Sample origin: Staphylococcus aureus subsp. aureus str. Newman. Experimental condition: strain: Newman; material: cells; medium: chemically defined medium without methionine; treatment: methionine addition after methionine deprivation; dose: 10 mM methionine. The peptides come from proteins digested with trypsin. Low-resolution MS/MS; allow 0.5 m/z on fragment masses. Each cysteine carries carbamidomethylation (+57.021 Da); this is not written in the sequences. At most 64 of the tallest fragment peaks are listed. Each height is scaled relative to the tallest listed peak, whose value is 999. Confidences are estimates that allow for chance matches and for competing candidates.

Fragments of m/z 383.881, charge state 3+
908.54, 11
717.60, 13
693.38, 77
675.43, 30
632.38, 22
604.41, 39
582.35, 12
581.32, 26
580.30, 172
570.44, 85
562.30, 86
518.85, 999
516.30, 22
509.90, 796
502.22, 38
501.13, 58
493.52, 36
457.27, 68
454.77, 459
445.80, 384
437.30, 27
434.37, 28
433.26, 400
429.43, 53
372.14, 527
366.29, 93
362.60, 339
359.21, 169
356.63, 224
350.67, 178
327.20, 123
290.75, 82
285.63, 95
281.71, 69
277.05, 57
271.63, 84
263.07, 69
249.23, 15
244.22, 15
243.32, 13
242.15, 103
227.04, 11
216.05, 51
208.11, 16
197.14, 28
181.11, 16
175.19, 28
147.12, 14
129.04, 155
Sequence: IKSQLM(+15.99)TANK
Assignment confidence: secure
Other contenders: none
Calculated mass: 1148.6223 Da
Explained intensity: 63%
Bonds covered: 6 of 9
Protein match: Small ribosomal subunit protein bS20 (rpsT, A6QHC8)
Taxon: Staphylococcus aureus
Observed mass: 1148.621 Da
Peaks accounted for:
* 518.85 = y9^2
* 509.90 = y9-H2O^2
* 454.77 = y8^2
* 433.26 = y4
* 350.67 = b6-NH3^2 or b6-H2O^2
* 580.30 = y5
* 359.21 = b6^2
* 129.04 = y1-H2O
* 242.15 = b2
* 285.63 = b5^2
* 562.30 = y5-H2O
* 570.44 = b5
* 290.75 = y5^2
* 693.38 = y6
* 281.71 = y5-H2O^2
* 457.27 = b4
* 675.43 = y6-H2O
* 434.37 = y4 13C
* 581.32 = y5 13C
* 147.12 = y1
* 908.54 = y8